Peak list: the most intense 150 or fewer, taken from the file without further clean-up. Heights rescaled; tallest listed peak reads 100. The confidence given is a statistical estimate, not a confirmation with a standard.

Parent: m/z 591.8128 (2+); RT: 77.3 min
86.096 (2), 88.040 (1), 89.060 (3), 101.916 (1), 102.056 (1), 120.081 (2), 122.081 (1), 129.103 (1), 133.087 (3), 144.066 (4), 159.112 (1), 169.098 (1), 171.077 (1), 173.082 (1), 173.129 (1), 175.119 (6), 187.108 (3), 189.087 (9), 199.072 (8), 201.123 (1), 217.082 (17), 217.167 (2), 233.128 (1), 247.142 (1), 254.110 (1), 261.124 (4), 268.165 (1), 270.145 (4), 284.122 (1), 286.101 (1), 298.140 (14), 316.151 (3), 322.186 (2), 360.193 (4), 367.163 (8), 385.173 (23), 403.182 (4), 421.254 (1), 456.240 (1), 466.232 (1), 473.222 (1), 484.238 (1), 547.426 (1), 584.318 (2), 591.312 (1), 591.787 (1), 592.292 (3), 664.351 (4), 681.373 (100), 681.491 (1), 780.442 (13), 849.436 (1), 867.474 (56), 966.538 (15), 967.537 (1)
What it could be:
1. DTVSVPYVFR, 99%
Elemental formula: C55H83N13O16 | Matched intensity: 87% | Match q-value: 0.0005 | From protein: DNA-directed RNA polymerase I subunit RPA2 (POLR1B, Q9H9Y6) | Position in protein: 1108-1117 | Taxon: Homo sapiens
Interpreted peaks: 681.373 [y5+]; 867.474 [y7+]; 385.173 [b4-H2O+]; 217.082 [b2+]; 966.538 [y8+]; 298.140 [b3-H2O+]; 780.442 [y6+]; 189.087 [a2+]; 199.072 [b2-H2O+]; 175.119 [y1+]; 261.124 [internal-PY]; 664.351 [y5-NH3+]; 403.182 [b4+]; 360.193 [internal-VPY]; 187.108 [internal-VS]; 316.151 [b3+]; 322.186 [y2+]; 120.081 [immonium F]; 584.318 [y4+]; 484.238 [b5-H2O+]; 173.129 [internal-TV-CO]; 233.128 [internal-PY-CO]; 169.098 [internal-VS-H2O]; 201.123 [internal-TV]; 159.112 [internal-VS-CO]; 421.254 [y3+]; 247.142 [internal-VF]; 88.040 [a1+]; 967.537 [y8+ isotope]

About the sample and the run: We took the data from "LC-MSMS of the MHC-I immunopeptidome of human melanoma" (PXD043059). The sample was prepared from Homo sapiens. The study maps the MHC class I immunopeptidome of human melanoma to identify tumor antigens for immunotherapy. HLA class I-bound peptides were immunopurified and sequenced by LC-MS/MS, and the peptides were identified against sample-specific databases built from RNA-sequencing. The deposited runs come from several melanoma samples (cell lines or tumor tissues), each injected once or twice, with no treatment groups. Protease: none. Acquisition instrument: orbitrap.